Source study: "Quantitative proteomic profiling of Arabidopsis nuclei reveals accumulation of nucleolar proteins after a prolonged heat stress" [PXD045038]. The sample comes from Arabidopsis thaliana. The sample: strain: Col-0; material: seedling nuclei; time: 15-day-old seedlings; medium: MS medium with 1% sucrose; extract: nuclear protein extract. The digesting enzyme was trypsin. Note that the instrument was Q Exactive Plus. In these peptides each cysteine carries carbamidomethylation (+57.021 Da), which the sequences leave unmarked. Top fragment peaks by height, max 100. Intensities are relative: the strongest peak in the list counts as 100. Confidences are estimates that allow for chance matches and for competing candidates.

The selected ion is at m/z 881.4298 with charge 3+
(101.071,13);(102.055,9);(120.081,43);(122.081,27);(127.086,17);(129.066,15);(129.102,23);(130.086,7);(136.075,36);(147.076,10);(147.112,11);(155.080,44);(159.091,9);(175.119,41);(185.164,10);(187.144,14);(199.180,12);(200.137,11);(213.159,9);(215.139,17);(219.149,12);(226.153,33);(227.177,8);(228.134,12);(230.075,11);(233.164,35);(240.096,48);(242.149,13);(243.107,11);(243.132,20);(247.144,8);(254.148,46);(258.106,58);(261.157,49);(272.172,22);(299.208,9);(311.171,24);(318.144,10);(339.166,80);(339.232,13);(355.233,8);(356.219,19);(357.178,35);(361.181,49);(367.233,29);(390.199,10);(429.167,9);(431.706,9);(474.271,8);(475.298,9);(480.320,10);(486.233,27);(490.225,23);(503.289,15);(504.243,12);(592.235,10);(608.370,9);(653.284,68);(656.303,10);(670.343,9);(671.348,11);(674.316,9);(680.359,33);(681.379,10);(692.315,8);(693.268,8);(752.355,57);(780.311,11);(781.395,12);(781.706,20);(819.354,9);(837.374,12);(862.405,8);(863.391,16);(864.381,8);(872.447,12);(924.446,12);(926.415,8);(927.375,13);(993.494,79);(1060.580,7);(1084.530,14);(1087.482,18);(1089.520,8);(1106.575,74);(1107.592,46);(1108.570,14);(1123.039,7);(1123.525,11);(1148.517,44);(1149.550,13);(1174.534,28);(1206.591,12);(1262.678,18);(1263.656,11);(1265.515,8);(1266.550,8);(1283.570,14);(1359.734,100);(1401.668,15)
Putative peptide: EQVFSTYADNQPGVLIQVYEGER
Conf.: near certain
Formula: C117H176N30O40
Cleavages seen: 14 of 22
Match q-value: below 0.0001
Neutral mass: 2641.268 Da
Order taken from the database: E1-Q2, S5-T6, Y7-A8, D9-Q11, G13-V14, I16-Q17, G21-E22
Annotation: y1 (175.12); y3 (361.18); y4 (490.23); y5 (653.28); y6 (752.36); y8 (993.49); y9 (1106.58); y11 (1262.68); y12 (1359.73); y12^2+ (680.36); b2 (258.11); b3 (357.18); b4 (504.24); b6 (692.32); b8 (926.42); b11 (1283.57); y5-H2O^2+ (318.14); y7-H2O (862.41); y7-NH3 (863.39); y7-H2O^2+ (431.71); y12-H2O^2+ (671.35); b2-H2O (240.10); b3-H2O (339.17); b4-H2O (486.23); b6-H2O (674.32); b7-H2O (837.37); b11-H2O (1265.52); b11-NH3 (1266.55); a1 (102.06); int. PG-CO (127.09); int. PG (155.08); int. VL-CO (185.16); int. QV-CO (200.14); int. VL (213.16); int. VF-CO (219.15); int. QV (228.13); int. DN (230.08); int. IQ (242.15); int. NQ (243.11); int. VF (247.14); int. PGV (254.15); int. LIQ (355.23); int. PGVL (367.23); int. ADNQ (429.17); int. PGVLIQ (608.37); imm. Q (101.07); imm. F (120.08); imm. Y (136.08)